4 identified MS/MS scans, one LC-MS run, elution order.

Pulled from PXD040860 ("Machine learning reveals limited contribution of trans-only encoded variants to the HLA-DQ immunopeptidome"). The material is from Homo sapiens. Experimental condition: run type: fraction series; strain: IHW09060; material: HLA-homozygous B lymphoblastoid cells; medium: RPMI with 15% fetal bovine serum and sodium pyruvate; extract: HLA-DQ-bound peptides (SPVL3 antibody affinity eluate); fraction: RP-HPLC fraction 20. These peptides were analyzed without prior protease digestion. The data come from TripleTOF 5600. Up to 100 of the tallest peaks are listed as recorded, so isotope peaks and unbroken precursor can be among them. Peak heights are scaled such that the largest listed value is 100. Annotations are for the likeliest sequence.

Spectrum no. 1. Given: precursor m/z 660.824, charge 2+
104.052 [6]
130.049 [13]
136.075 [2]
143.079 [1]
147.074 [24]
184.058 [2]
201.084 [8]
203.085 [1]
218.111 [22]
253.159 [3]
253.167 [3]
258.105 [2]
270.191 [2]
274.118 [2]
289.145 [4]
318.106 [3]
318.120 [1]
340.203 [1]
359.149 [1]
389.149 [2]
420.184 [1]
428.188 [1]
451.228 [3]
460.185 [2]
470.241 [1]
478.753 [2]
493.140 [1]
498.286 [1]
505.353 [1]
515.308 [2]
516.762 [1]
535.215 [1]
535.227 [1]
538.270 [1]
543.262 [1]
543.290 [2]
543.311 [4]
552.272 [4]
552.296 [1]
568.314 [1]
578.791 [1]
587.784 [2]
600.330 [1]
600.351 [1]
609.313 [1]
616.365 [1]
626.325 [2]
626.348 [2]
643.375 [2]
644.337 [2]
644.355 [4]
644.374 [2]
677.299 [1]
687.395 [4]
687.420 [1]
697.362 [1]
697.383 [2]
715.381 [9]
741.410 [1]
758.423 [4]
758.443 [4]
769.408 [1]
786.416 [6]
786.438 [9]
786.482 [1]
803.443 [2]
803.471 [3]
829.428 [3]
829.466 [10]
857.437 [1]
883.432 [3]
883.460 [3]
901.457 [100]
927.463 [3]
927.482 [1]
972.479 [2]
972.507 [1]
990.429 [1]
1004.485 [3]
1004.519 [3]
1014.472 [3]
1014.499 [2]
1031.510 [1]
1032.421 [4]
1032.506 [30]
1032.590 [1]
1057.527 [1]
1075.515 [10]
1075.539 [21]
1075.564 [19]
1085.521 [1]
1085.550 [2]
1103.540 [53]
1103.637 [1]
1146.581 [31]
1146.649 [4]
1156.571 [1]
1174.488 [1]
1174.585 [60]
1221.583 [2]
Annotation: {"104.052": "Imm-M", "130.049": "y1-NH3", "143.079": "internal-AA", "147.074": "y1", "201.084": "y2-NH3", "203.085": "internal-MA", "218.111": "y2", "253.167": "b2-NH3", "258.105": "internal-AAD", "270.191": "b2", "274.118": "internal-SW", "289.145": "y3", "318.106": "internal-ADM", "340.203": "b3-NH3", "359.149": "internal-TAAD", "389.149": "internal-AADM", "420.184": "y4", "451.228": "b8^2+", "515.308": "a4", "516.762": "b9^2+", "535.215": "y5", "543.262": "b10-H2O^2+", "543.311": "b4", "552.272": "b10^2+", "578.791": "b11-H2O^2+", "587.784": "b11^2+", "626.348": "b5-H2O", "644.355": "b5", "677.299": "y7", "687.395": "a6", "697.383": "b6-H2O", "715.381": "b6", "758.423": "a7", "769.408": "b7-NH3", "786.416": "b7", "883.432": "b8-H2O", "901.457": "b8", "1004.485": "a9", "1014.472": "b9-H2O", "1032.506": "b9", "1075.539": "a10", "1085.521": "b10-H2O", "1103.540": "b10", "1146.581": "a11", "1156.571": "b11-H2O", "1174.585": "b11"}
Best hit: LRSWTAADMAAQ (prob. 0.99)
Mods: none | Order taken from the database: L1-R2, S3-W4

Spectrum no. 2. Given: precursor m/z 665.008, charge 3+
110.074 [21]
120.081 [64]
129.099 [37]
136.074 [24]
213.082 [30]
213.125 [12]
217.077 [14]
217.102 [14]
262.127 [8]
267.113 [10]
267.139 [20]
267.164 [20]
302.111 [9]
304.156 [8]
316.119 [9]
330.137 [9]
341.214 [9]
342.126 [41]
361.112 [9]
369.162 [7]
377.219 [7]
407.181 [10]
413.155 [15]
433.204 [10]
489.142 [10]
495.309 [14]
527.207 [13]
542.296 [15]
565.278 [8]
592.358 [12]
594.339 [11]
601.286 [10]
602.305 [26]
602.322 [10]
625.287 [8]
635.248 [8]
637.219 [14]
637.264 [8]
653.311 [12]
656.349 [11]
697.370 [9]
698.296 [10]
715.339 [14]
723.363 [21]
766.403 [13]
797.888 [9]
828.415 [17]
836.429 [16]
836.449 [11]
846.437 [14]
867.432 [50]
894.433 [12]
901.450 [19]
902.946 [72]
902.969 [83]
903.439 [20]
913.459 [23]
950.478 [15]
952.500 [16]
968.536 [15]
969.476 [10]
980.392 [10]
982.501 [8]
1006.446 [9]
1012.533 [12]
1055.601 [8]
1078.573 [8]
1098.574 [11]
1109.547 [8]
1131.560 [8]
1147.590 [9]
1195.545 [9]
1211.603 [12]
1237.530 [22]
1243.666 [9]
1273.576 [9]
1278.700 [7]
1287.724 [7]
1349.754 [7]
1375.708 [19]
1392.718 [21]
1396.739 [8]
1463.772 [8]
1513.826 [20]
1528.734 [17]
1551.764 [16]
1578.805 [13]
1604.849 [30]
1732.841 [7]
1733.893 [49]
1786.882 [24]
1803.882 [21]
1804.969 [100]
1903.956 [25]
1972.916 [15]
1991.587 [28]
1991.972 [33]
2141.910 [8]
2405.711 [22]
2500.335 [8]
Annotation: {"120.081": "Imm-F", "267.139": "a2", "316.119": "internal-DEA", "342.126": "internal-PDE", "601.286": "y6", "698.296": "y7-NH3", "715.339": "y7", "723.363": "b6", "828.415": "y8", "836.429": "b7", "867.432": "b15^2+", "894.433": "b16-NH3^2+", "902.946": "b16^2+", "903.439": "b16^2+ isotope", "950.478": "b8", "952.500": "b17^2+", "1078.573": "b9", "1147.590": "b10-H2O", "1278.700": "b11", "1375.708": "b12-NH3", "1392.718": "b12", "1604.849": "b14", "1733.893": "b15", "1786.882": "b16-H2O", "1903.956": "b17"}
Best hit: FFNGKELNKSINPDEAVA (prob. 0.99)
Mods: none | Order taken from the database: F1-E6, P13-D14

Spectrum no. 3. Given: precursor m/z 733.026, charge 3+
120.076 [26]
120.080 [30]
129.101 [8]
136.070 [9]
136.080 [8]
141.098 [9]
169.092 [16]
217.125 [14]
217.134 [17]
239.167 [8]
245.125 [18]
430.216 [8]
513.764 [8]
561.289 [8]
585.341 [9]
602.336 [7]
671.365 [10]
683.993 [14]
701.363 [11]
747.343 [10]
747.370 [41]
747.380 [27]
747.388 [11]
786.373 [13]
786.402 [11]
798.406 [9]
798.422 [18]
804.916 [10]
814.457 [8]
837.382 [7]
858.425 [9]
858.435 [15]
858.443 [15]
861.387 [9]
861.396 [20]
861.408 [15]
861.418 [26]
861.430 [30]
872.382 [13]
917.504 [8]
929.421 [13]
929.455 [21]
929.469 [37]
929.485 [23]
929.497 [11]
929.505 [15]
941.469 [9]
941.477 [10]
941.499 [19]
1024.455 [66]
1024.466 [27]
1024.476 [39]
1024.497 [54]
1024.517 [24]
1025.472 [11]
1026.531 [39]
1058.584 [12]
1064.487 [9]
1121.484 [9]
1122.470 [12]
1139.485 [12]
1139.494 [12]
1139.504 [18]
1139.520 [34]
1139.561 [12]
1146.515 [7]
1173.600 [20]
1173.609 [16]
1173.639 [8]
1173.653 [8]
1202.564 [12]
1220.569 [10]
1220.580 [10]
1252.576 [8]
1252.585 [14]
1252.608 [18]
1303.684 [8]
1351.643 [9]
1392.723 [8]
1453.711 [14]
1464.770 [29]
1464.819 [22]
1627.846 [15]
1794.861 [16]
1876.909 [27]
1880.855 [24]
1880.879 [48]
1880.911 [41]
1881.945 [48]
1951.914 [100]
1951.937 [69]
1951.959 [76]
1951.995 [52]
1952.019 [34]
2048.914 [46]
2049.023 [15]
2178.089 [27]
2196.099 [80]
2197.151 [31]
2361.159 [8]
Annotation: {"120.080": "Imm-F", "217.134": "a2", "245.125": "b2", "561.289": "y5", "683.993": "y19^3+", "747.370": "y7", "804.916": "y14^2+", "861.408": "y8", "941.469": "y17^2+", "1024.466": "y9", "1058.584": "b10", "1121.484": "y10-H2O", "1122.470": "y10-NH3", "1139.494": "y10", "1173.600": "b11", "1252.576": "y11", "1351.643": "y12", "1794.861": "y16", "1876.909": "b17-NH3", "1881.945": "y17"}
Best hit: FPASADRTVIDYNGERTLDG (prob. 0.99)
Mods: none | Taxon: Homo sapiens | Order taken from the database: A5-D6, R7-T8, G14-E15, R16-G20

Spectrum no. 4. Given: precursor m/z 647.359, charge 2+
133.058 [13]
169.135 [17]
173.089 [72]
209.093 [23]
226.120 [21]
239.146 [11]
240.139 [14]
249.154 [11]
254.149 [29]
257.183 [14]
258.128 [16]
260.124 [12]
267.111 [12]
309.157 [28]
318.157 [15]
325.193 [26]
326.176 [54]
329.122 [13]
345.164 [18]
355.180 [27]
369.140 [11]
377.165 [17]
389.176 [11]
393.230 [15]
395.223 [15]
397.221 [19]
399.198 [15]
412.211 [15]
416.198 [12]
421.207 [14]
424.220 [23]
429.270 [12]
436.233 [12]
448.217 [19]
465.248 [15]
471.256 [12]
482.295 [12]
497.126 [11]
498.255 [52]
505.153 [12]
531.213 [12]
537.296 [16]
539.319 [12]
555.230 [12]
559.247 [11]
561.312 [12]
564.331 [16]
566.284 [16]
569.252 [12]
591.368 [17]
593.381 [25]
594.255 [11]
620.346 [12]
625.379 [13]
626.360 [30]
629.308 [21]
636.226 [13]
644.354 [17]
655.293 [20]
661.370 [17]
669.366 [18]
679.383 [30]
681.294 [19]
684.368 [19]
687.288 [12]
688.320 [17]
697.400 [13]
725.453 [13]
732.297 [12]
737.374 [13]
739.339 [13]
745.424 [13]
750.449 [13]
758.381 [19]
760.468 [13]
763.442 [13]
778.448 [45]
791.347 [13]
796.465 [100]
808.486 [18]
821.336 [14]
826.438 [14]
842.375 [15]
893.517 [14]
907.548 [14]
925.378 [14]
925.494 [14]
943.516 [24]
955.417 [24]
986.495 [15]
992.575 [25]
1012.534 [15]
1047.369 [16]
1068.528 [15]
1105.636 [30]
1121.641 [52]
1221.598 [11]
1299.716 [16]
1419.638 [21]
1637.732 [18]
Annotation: {"173.089": "y2", "226.120": "b3", "260.124": "internal-TSA", "325.193": "b4", "326.176": "internal-PVE", "482.295": "internal-PAVLT", "498.255": "y5", "539.319": "b6", "626.360": "b7", "679.383": "b8-H2O", "697.400": "b8", "737.374": "y8-H2O", "778.448": "b9-H2O", "796.465": "b9", "893.517": "b10", "992.575": "b11", "1121.641": "b12"}
Best hit: GPAVLTSAVPVEPG (prob. 0.99)
Mods: none | Taxon: Homo sapiens | Order taken from the database: G1-A3, L5-T6, P13-G14